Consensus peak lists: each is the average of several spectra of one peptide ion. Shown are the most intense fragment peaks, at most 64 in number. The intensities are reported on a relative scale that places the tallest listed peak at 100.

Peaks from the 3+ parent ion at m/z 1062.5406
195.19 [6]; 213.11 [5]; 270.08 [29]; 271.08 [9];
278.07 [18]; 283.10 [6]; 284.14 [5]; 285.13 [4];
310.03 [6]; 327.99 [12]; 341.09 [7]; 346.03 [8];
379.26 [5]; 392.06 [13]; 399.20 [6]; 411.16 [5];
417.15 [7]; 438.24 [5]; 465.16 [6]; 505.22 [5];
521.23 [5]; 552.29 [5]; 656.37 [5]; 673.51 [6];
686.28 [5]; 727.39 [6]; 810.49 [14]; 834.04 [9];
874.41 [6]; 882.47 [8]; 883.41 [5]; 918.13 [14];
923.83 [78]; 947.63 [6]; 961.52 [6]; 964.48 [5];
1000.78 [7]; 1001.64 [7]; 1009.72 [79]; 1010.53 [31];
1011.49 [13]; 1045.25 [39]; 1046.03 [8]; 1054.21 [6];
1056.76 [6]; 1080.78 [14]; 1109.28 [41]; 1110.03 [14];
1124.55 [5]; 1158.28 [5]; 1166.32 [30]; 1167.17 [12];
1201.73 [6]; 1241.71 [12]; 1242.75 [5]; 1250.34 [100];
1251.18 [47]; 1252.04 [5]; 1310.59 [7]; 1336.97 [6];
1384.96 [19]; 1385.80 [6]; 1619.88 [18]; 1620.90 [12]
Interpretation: ETDAPGDPAN[Deamidated]GAAPPLAAAVTAATGDVEIIRPR - 0.99
Bonds covered: 9 of 32
Fragment assignments: 1250.34 (y26^2), 1009.72 (y20^2), 923.83 (y29^3), 1109.28 (y23^2), 1045.25 (y21^2), 1384.96 (y29^2), 1080.78 (y22^2), 392.06 (y6^2 or b8^2), 327.99 (y5^2 or b3-18), 1241.71 (y26-18^2), 882.47 (y7), 346.03 (b3), 417.15 (b4), 673.51 (y20^3), 947.63 (y30^3), 399.20 (b4-18), 1336.97 (y28^2), 1056.76 (parent-18^3), 883.41 (y7 M+1), 213.11 (b2-18), 686.28 (b7), 411.16 (y3-17)

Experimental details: Sample organism: Zea mays. Peptides were fragmented with HCD. Expect fragment mass errors of up to 0.5 m/z.